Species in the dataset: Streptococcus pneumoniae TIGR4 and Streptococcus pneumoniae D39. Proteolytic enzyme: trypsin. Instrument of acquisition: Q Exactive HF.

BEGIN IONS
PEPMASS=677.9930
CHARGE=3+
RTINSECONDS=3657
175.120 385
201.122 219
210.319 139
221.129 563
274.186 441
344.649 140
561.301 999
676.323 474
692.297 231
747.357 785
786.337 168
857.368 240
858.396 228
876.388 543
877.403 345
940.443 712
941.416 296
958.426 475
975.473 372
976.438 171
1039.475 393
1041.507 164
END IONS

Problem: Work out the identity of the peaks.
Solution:
mz,ion
175.120,y1
274.186,y2
561.301,y5
676.323,y6
747.357,y7
975.473,y9
786.337,b7
857.368,b8
958.426,b9
858.396,y8-H2O
1039.475,b10-H2O
221.129,a2
201.122,TV internal

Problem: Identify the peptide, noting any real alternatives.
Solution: TFAVDHDATVVEADGTEVR, 99%

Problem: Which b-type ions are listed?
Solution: b7, b8 and b9.

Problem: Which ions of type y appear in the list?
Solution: y1, y2, y5, y6, y7 and y9.